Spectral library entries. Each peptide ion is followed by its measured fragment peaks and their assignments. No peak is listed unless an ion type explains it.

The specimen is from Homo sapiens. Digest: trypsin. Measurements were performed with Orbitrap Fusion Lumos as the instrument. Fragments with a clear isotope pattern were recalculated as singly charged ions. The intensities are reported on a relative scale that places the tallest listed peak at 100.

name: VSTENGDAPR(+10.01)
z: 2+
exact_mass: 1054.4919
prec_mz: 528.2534
productMz: [159.113,185.127,187.108,270.145,282.180,353.217,435.203,468.245,525.266,639.309,768.352,851.386,869.399,956.433]
h: [17.2,20.5,28.3,11.5,14.7,27.9,16.1,9.1,35.7,100.0,51.3,35.0,87.7,76.4]
ann: ["a2","y1","b2","b3-H2O","y2","y3","y8^2","y4","y5","y6","y7","y8-H2O","y8","y9"]
Estimated confidence: 99%

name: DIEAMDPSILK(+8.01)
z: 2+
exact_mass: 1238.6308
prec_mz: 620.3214
productMz: [137.116,155.127,201.123,229.118,268.211,358.161,429.198,565.380,680.407,811.450,882.484,993.509,1011.527]
h: [7.5,6.3,100.0,33.5,10.4,18.6,5.9,73.6,16.1,16.8,51.0,8.1,79.7]
ann: ["y1-H2O","y1","a2","b2","y2","b3","b4","y5","y6","y7","y8","y9-H2O","y9"]
Estimated confidence: 99%

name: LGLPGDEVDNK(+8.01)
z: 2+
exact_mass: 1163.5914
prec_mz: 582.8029
productMz: [137.116,155.082,155.127,171.113,269.170,270.109,284.197,384.197,399.152,483.266,498.219,612.308,613.247,784.356,863.395,864.387,881.410,994.495,1051.516]
h: [2.0,2.2,1.3,3.2,4.0,1.0,3.9,1.5,1.1,1.0,1.2,1.2,6.3,6.8,1.2,1.6,100.0,5.9,4.6]
ann: ["y1-H2O","internal PG","y1","b2","y2","internal PGD","b3","y3","internal PGDE","y4","internal PGDEV","y5","internal PGDEVD","y7","y8-H2O","y8-NH3","y8","y9","y10"]
Estimated confidence: 99%